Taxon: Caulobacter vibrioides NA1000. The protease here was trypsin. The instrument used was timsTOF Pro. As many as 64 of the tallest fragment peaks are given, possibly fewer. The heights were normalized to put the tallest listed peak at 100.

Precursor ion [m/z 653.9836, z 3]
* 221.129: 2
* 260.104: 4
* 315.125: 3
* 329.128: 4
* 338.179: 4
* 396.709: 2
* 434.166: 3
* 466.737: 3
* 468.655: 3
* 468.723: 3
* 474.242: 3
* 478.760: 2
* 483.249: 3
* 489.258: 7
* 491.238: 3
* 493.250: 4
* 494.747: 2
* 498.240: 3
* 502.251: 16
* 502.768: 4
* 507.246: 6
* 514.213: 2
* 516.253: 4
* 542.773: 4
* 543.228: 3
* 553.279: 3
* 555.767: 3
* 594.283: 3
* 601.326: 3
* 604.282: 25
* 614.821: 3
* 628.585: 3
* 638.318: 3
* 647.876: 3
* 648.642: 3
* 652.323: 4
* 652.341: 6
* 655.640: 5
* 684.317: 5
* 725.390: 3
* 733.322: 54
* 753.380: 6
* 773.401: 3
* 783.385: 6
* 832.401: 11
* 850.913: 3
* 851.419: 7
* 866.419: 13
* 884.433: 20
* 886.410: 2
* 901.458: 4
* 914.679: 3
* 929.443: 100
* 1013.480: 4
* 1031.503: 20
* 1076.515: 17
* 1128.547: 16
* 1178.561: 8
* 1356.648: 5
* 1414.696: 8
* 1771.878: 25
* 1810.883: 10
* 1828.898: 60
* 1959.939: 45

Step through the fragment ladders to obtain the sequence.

Neutral mass 1958.929 Da (precursor m/z 653.9836, 3+).

y series read C-terminus first; origin at water plus a proton (19.018):
y ion 489.258: +470.240 = an unresolved gap
y ion 604.282: +115.024 = D
y ion 733.322: +129.040 = E
y ion 832.401: +99.079 = V
y ion 929.443: +97.042 = P
y ion 1076.515: +147.072 = F
y ion 1771.878: +695.363 = an unresolved gap
y ion 1828.898: +57.020 = G
Interval from the last y ion to the full peptide (MH+): 131.04 = M

With a proton (1.007) as the starting point, the b ladder from the N-terminus reads:
b ion 260.104: +259.097 = a gap that could be C(+57.02) + V, or M + Q
b ion 434.166: +174.062 = perhaps S + S
b ion 684.317: +250.151 = a gap that could be H + L/I
b ion 783.385: +99.068 = V
b ion 884.433: +101.048 = T
b ion 1031.503: +147.070 = F
b ion 1128.547: +97.044 = P
b ion 1356.648: +228.101 = a gap that could be D + L/I, or E + V, or M + P, or N + N

Between the cleavages of b 260.104 and y 1771.878, by the precursor mass: 71.04 = A

Result: MGA<174.062><250.151>VTFPVED<470.240>, incomplete where a mass is shown.

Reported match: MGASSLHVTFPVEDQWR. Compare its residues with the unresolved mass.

174.062 = SS (calculated 174.064)
250.151 = LH (calculated 250.143)
470.240 = QWR (calculated 470.239)
Calculated mass 1958.931 Da; observed 1958.929 Da.

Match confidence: secure, 99%
Fragment assignments: 929.443: y7; 1828.898: y16; 733.322: y5; 1959.939: p; 1771.878: y15; 604.282: y4; 884.433: b9; 1031.503: b10; 1076.515: y8; 1128.547: b11; 866.419: b9-H2O; 832.401: y6; 1810.883: y16-H2O; 489.258: y3; 783.385: b8; 507.246: b10-H2O++; 684.317: b7; 1356.648: b13; 1013.480: b10-H2O; 329.128: b4-H2O; 260.104: b3; 516.253: b10++; 434.166: b5; 850.913: y14++; 555.767: b11-H2O++